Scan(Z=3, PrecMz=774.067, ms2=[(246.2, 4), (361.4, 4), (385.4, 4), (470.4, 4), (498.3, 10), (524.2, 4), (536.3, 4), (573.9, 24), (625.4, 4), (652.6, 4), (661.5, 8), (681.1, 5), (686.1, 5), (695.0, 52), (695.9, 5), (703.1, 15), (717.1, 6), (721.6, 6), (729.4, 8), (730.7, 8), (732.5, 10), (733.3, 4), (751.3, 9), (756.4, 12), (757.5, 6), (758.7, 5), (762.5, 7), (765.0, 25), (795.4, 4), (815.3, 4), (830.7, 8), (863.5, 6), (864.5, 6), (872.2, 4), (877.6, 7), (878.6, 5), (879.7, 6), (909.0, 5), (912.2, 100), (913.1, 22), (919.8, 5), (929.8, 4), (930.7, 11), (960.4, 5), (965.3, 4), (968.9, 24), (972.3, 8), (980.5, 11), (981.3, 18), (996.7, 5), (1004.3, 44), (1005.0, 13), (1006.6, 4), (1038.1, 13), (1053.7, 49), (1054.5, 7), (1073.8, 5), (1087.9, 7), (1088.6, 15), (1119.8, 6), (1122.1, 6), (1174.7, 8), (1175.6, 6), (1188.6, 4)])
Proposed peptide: DVVALPILHDTPGEMAQATDVK, probability 99%
Theoretical neutral mass: 2319.1780 Da
Bonds covered: 11 of 21
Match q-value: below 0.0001
Observed mass: 2319.179 Da
Peak identities:
- y2, 246.2
- y3, 361.4
- b4, 385.4
- b5, 498.3
- y11++, 573.9
- y6, 661.5
- y20+++, 703.1
- b14++, 729.4
- y7, 732.5
- y7 iso1, 733.3
- b16++, 830.7
- y17++, 912.2
- y18++, 968.9
- b19++, 980.5
- y19++, 1004.3
- b20++, 1038.1
- y20++, 1053.7
- b10, 1073.8
- b11, 1174.7
- b11 iso1, 1175.6

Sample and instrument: Species in the dataset: Bathymodiolus thermophilus and Bathymodiolus azoricus. The sample: material: gill tissue. Digestion protease: trypsin. Expect fragment mass errors of up to 0.5 m/z.